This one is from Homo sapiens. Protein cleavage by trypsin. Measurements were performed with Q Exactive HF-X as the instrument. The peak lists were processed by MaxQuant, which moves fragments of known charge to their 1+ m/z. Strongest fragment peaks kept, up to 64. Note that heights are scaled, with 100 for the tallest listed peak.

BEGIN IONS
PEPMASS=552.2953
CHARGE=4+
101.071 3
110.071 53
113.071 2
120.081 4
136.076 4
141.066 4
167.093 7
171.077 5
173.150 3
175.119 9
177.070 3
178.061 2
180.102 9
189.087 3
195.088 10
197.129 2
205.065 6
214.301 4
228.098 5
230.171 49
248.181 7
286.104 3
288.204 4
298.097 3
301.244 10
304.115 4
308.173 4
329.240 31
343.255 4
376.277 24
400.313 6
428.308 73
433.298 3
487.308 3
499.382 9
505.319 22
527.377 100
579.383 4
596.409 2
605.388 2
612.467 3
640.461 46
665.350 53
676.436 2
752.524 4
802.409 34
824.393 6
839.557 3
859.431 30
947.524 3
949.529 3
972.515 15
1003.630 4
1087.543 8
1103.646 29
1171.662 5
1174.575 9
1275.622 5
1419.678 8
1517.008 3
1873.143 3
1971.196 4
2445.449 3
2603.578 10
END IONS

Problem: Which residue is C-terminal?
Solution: The residue is lysine (K).

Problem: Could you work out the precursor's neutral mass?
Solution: Take the m/z, subtract 1.00728, multiply what remains by 4, and you get 2205.152 Da.

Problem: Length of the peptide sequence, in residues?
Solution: 16 amino acid residues.

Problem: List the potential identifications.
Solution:
1. (tmt)-VVVLM(ox)GSTSDLGHC(cam)EK(tmt) - 99%

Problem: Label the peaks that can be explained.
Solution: y1 (376.277); y2 (505.319); y3 (665.350); y4 (802.409); y5 (859.431); y6 (972.515); y7 (1087.543); y8 (1174.575); y9 (1275.622); y11 (1419.678); b1 (329.240); b2 (428.308); b3 (527.377); b4 (640.461); y2-H2O (487.308); a1 (301.244); a2 (400.313); a3 (499.382); a4 (612.467); int. GH-CO (167.093); int. ST-H2O (171.077); int. M(ox)G-CO (177.070); int. ST (189.087); int. GH (195.088); int. M(ox)G (205.065); int. TSD-H2O (286.104); int. HC(cam) (298.097); int. TSD (304.115); int. LGH (308.173); imm. H (110.071); whole tag (230.171)

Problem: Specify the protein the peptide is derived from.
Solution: Bifunctional phosphoribosylaminoimidazole carboxylase/phosphoribosylaminoimidazole succinocarboxamide synthetase (PAICS, P22234), residues 268 to 283.